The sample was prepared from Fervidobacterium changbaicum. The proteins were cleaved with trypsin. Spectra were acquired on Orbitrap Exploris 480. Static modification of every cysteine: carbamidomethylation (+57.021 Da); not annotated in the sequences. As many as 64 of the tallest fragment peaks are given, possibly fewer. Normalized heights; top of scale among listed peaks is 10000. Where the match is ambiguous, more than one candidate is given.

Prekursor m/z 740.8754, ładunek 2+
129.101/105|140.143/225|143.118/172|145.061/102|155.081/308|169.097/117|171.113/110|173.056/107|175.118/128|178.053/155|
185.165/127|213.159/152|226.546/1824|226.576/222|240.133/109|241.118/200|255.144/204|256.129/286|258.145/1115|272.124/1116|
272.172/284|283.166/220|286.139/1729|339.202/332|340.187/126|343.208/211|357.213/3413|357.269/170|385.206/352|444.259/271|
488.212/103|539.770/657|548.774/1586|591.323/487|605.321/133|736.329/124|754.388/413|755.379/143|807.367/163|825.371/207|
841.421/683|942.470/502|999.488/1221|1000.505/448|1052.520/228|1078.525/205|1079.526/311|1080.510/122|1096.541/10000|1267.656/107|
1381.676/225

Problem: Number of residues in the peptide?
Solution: It has 14 residues.

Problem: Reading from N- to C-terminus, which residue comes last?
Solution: Arginine (R).

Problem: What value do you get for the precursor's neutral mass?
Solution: The neutral mass is 1479.736 Da, from (m/z − 1.00728) × 2.

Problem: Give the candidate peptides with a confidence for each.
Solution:
#1 VN(+0.98)GIPGTSYFTAPR (near certain, 98%)

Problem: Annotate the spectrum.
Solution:
1096.541 → y(10)
357.213 → a(4)
286.139 → int. N(+0.98)GI
548.774 → y(10)²⁺
999.488 → y(9)
272.124 → b(3)
841.421 → y(7)
539.770 → y(10)-H2O²⁺
942.470 → y(8)
591.323 → y(5)
754.388 → y(6)
385.206 → b(4)
1079.526 → y(10)-NH3
155.081 → int. PG
256.129 → int. PGT
272.172 → y(2)
444.259 → y(4)
1381.676 → y(13)
343.208 → y(3)
1078.525 → y(10)-H2O
255.144 → y(2)-NH3
143.118 → int. GI-CO
605.321 → y(11)²⁺
175.118 → y(1)
169.097 → int. AP
171.113 → int. GI
173.056 → int. N(+0.98)G
145.061 → int. N(+0.98)G-CO